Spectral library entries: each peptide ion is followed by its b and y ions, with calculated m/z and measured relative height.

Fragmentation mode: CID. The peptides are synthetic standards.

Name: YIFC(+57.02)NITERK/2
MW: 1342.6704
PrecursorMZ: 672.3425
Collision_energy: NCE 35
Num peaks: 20
277.155 12 b2
303.214 10 y2
424.223 2 b3
432.257 6 y3
460.735 9 y7^2+
533.304 22 y4
534.269 100 y8^2+
584.254 4 b4
590.811 17 y9^2+
599.290 5 b9^2+
646.388 13 y5
698.297 3 b5
760.431 18 y6
811.381 5 b6
912.428 2 b7
920.462 30 y7
1041.471 4 b8
1067.530 56 y8
1180.614 1 y9
1197.572 9 b9

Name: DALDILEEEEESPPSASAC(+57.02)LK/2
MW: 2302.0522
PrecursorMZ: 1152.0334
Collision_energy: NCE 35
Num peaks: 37
415.182 1 b4
420.228 2 y3
491.265 2 y4
509.255 1 y10^2+
528.266 1 b5
578.297 8 y5
638.298 1 y12^2+
641.350 2 b6
649.334 3 y6
702.819 1 y13^2+
736.366 1 y7
767.341 1 y14^2+
770.393 2 b7
833.419 4 y8
888.404 1 y16^2+
899.436 4 b8
930.471 100 y9
944.946 1 y17^2+
1002.459 1 y18^2+
1017.503 27 y10
1028.478 7 b9
1094.520 1 y20^2+
1157.521 3 b10
1275.589 5 y12
1286.563 15 b11
1373.595 46 b12
1404.631 3 y13
1470.648 1 b13
1533.674 3 y14
1567.701 1 b14
1654.733 1 b15
1662.716 2 y15
1725.770 4 b16
1775.800 1 y16
1812.802 1 b17
1883.839 1 b18
1888.884 1 y17

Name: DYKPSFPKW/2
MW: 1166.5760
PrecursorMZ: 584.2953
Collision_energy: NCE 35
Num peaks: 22
205.097 5 y1
279.098 2 b2
289.160 1 y4^2+
296.142 1 b5^2+
333.192 4 y2
381.203 2 y6^2+
407.193 2 b3
418.203 1 b7^2+
430.245 22 y3
445.250 28 y7^2+
482.250 4 b8^2+
504.245 1 b4
526.782 90 y8^2+
577.313 1 y4
591.277 1 b5
664.345 2 y5
738.346 33 b6
761.398 100 y6
835.398 3 b7
889.493 8 y7
963.493 16 b8
1052.556 1 y8

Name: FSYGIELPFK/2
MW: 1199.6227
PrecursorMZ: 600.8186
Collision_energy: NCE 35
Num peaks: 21
235.108 24 b2
294.181 7 y2
317.184 3 y5^2+
373.726 9 y6^2+
391.234 62 y3
398.171 12 b3
402.237 6 y7^2+
455.193 20 b4
483.768 76 y8^2+
504.318 43 y4
527.284 27 y9^2+
568.277 97 b5
633.361 100 y5
697.319 15 b6
746.445 24 y6
803.466 89 y7
810.403 33 b7
907.456 3 b8
966.529 100 y8
1053.562 22 y9
1054.524 25 b9

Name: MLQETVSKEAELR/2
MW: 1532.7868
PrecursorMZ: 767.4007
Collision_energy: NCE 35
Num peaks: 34
245.132 3 b2
288.203 46 y2
373.190 9 b3
373.214 9 y6^2+
416.730 2 y7^2+
417.246 5 y3
459.242 1 b8^2+
466.264 2 y8^2+
488.283 27 y4
502.233 9 b4
516.788 7 y9^2+
523.763 1 b9^2+
559.282 1 b10^2+
581.309 5 y10^2+
603.281 8 b5
617.325 39 y5
623.803 1 b11^2+
645.338 51 y11^2+
680.345 1 b12^2+
701.880 37 y12^2+
702.349 37 b6
745.420 33 y6
789.381 4 b7
832.452 100 y7
917.476 4 b8
931.521 53 y8
1032.568 62 y9
1046.519 14 b9
1117.556 4 b10
1161.611 42 y10
1246.598 35 b11
1289.670 14 y11
1359.682 5 b12
1402.754 1 y12

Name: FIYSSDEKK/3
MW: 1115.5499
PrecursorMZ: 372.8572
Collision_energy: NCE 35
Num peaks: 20
138.108 1 y2^2+
147.113 3 y1
202.629 2 y3^2+
260.142 2 y4^2+
261.160 12 b2
275.208 3 y2
303.658 1 y5^2+
347.174 3 y6^2+
404.250 2 y3
424.223 1 b3
428.706 100 y7^2+
485.248 11 y8^2+
485.729 11 b8^2+
511.255 1 b4
519.277 2 y4
598.287 1 b5
606.309 2 y5
693.341 1 y6
713.314 1 b6
842.357 1 b7

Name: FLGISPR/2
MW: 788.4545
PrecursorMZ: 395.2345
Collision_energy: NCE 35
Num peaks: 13
175.119 1 y1
261.160 44 b2
265.158 1 y5^2+
272.172 1 y2
318.181 5 b3
321.700 1 y6^2+
359.204 16 y3
431.265 9 b4
472.288 3 y4
518.297 1 b5
529.309 100 y5
615.350 1 b6
642.393 2 y6

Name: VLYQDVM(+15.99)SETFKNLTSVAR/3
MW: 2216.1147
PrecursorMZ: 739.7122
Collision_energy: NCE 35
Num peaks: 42
213.160 1 b2
246.156 1 y2
267.156 1 y5^2+
345.224 1 y3
376.223 1 b3
380.719 1 y7^2+
432.257 1 y4
444.767 1 y8^2+
504.282 1 b4
518.301 1 y9^2+
533.304 5 y5
568.825 1 y10^2+
619.309 2 b5
633.346 2 y11^2+
646.388 1 y6
676.862 3 y12^2+
718.377 8 b6
729.353 3 b12^2+
750.380 5 y13^2+
760.431 2 y7
786.374 1 b13^2+
799.914 10 y14^2+
842.916 3 b14^2+
857.427 28 y15^2+
865.412 1 b7
888.526 1 y8
893.440 1 b15^2+
921.457 29 y16^2+
936.956 1 b16^2+
952.444 1 b8
1002.988 100 y17^2+
1035.595 1 y9
1081.487 1 b9
1136.642 1 y10
1182.535 1 b10
1265.685 1 y11
1329.603 1 b11
1352.717 1 y12
1457.698 1 b12
1499.752 1 y13
1571.741 1 b13
1598.821 1 y14

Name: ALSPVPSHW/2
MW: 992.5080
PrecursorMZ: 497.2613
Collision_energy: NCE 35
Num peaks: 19
185.128 16 b2
205.097 2 y1
272.160 29 b3
313.158 1 y5^2+
342.156 1 y2
361.685 24 y6^2+
369.213 1 b4
395.216 1 b8^2+
405.201 100 y7^2+
429.188 1 y3
468.282 16 b5
526.241 25 y4
565.334 1 b6
625.309 3 y5
652.366 1 b7
722.362 56 y6
789.425 2 b8
809.394 35 y7
922.478 1 y8

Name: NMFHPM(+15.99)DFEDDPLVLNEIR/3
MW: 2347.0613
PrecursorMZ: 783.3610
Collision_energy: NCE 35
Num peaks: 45
246.091 1 b2
265.613 1 b4^2+
266.148 1 y4^2+
288.203 3 y2
314.139 1 b5^2+
322.690 1 y5^2+
372.224 1 y6^2+
393.159 1 b3
417.246 2 y3
445.170 1 b7^2+
477.293 13 y8^2+
530.218 1 b4
531.289 19 y4
534.806 1 y9^2+
583.226 5 b9^2+
592.320 1 y10^2+
627.271 2 b5
640.739 2 b10^2+
644.373 38 y5
656.841 1 y11^2+
698.253 19 b11^2+
730.375 3 y12^2+
743.441 22 y6
746.779 5 b12^2+
774.306 14 b6
787.888 1 y13^2+
803.321 16 b13^2+
852.855 47 b14^2+
856.525 6 y7
861.406 1 y14^2+
889.333 2 b7
909.933 22 y15^2+
953.578 10 y8
978.462 2 y16^2+
1036.401 100 b8
1051.996 3 y17^2+
1068.605 2 y9
1117.516 1 y18^2+
1165.444 2 b9
1183.632 3 y10
1280.471 1 b10
1312.674 1 y11
1395.498 7 b11
1605.635 1 b13
1818.858 1 y15

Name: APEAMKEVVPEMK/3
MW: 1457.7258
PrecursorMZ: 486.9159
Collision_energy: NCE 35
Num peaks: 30
147.113 1 y1
169.097 7 b2
252.628 18 y4^2+
278.153 34 y2
298.140 6 b3
302.162 8 y5^2+
314.660 1 b6^2+
351.696 1 y6^2+
369.177 4 b4
379.181 8 b7^2+
407.196 4 y3
416.218 3 y7^2+
428.715 16 b8^2+
478.250 54 b9^2+
500.217 18 b5
504.249 100 y4
545.785 6 y9^2+
581.304 22 y10^2+
591.297 32 b11^2+
603.317 16 y5
628.312 13 b6
645.825 91 y11^2+
656.817 3 b12^2+
694.352 32 y12^2+
702.385 12 y6
757.355 4 b7
831.428 1 y7
856.423 15 b8
955.492 14 b9
1181.587 1 b11

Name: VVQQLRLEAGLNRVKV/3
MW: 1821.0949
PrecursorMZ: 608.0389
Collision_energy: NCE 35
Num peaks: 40
199.144 6 b2
246.181 2 y2
251.179 1 y4^2+
308.200 1 y5^2+
327.203 4 b3
345.250 1 y3
362.727 3 b6^2+
364.742 1 y6^2+
393.253 3 y7^2+
428.772 16 y8^2+
455.261 3 b4
483.790 6 b8^2+
493.293 3 y9^2+
501.351 2 y4
519.309 3 b9^2+
547.819 2 b10^2+
549.835 3 y10^2+
568.345 2 b5
615.394 10 y5
627.886 18 y11^2+
661.383 1 b12^2+
684.428 15 y12^2+
724.446 4 b6
728.478 5 y6
739.434 23 b13^2+
748.457 30 y13^2+
785.499 16 y7
788.968 34 b14^2+
812.486 100 y14^2+
837.531 3 b7
853.015 26 b15^2+
856.536 13 y8
862.021 31 y15^2+
966.573 10 b8
985.579 2 y9
1037.610 2 b9
1094.632 3 b10
1098.663 2 y10
1207.716 1 b11
1321.759 1 b12

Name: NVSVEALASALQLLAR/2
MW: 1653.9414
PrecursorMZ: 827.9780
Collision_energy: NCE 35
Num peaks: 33
246.156 1 y2
301.151 1 b3
359.240 6 y3
400.219 4 b4
436.272 1 y8^2+
472.324 13 y4
528.332 1 y10^2+
529.262 7 b5
600.299 26 b6
600.383 26 y5
628.372 5 y12^2+
677.906 2 y13^2+
713.383 48 b7
713.467 48 y6
721.422 7 y14^2+
770.956 8 y15^2+
784.420 92 b8
784.504 92 y7
871.452 100 b9
871.536 100 y8
942.489 70 b10
942.573 70 y9
1055.573 43 b11
1055.657 43 y10
1126.694 41 y11
1183.632 13 b12
1255.737 53 y12
1296.716 10 b13
1354.805 9 y13
1409.800 12 b14
1441.837 7 y14
1480.837 7 b15
1540.906 1 y15